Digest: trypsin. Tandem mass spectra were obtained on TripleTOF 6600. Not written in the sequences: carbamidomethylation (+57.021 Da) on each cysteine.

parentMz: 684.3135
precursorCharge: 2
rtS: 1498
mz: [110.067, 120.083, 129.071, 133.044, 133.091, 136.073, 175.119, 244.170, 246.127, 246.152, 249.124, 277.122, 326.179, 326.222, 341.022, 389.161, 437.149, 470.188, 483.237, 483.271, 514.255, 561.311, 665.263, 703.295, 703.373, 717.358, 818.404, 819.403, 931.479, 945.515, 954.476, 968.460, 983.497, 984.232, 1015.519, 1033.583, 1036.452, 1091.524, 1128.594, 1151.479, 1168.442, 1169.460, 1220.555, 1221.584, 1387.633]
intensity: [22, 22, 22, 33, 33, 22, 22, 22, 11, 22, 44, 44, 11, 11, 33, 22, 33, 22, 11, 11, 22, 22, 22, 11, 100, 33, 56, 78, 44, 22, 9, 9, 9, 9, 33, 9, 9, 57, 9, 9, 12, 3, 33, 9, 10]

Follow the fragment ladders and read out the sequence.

Neutral precursor mass: 1366.612 Da, from m/z 684.3135 at charge 2+.

Starting from water plus a proton (19.018), the y series reads from the C-terminus:
y1 175.119: +156.101 = R
y2 246.152: +71.033 = A
y(n) 703.373: +457.221 = a stretch that the mass alone does not identify
y(n) 818.404: +115.031 = D
y(n) 931.479: +113.075 = L/I
y(n) 1091.524: +160.045 = C(+57.02)
y(n) 1220.555: +129.031 = E
From the last y ion to the whole peptide (MH+): 147.06 = F

Beginning at a proton (1.007), read the b ions from the N-terminus:
b2 277.122: +276.115 = a gap that may be E + F (this step gives no order)
b3 437.149: +160.027 = C(+57.02)
b5 665.263: +228.114 = a gap that may be D + L/I, or E + V (this step gives no order)

So far the sequence reads FECLD(457.221 Da)AR, with masses in place of the unread parts. L = Leu or Ile.

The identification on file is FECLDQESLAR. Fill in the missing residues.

The gap of 457.221 is QESL, calculated 457.217.
Peptide mass: 1366.619 Da (calculated).

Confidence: 99%
Explained peaks: 175.119 (y1+), 246.152 (y2+), 703.373 (y6+), 818.404 (y7+), 931.479 (y8+), 1091.524 (y9+), 1220.555 (y10+), 277.122 (b2+), 437.149 (b3+), 665.263 (b5+), 249.124 (a2+), 120.083 (imm. F), 133.044 (imm. C(cam))